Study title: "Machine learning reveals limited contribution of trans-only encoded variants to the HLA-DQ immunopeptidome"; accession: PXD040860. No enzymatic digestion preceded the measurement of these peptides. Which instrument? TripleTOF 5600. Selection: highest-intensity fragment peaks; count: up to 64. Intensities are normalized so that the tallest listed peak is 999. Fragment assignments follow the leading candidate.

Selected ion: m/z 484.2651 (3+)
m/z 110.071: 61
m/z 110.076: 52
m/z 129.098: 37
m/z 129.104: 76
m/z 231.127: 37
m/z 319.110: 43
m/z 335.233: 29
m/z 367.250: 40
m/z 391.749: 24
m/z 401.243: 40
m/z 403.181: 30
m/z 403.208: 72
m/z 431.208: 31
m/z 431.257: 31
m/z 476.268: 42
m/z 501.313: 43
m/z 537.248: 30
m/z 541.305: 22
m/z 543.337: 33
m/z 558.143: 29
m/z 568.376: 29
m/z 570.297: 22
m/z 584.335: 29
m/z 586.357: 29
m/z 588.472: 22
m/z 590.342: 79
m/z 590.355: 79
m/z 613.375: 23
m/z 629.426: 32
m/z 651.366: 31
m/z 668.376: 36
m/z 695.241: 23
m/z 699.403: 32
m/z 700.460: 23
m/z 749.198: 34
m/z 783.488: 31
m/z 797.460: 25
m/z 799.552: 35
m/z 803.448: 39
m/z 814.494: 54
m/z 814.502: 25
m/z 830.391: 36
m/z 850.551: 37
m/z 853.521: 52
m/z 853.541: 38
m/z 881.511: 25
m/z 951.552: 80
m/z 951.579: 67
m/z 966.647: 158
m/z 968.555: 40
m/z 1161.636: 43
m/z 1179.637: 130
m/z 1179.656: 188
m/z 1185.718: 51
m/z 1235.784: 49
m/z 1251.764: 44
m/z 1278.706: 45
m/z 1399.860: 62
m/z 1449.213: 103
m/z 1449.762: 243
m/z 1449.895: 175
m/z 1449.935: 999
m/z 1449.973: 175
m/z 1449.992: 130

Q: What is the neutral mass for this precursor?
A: Mass (neutral) 1449.773 Da, computed as (m/z − 1.00728) × 3.

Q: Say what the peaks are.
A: 110.071 imm(H) | 403.181 b8-NH3++ | 476.268 y8++ | 501.313 y4 | 590.342 y10++ | 629.426 y5 | 668.376 y12++ | 700.460 y6 | 797.460 y7-NH3 | 814.494 y7 | 951.552 y8 | 1161.636 b11-H2O | 1179.637 b11 | 1179.656 y10 | 1278.706 y11

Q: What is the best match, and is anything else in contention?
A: DGVEVHNAKTKPR (99%)

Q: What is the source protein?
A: Immunoglobulin gamma-1 heavy chain (P0DOX5), residues 282 to 294; the same sequence is also encoded elsewhere (other genes: 4).

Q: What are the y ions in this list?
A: y4, y5, y6, y7, y8, y10, y11 and y12.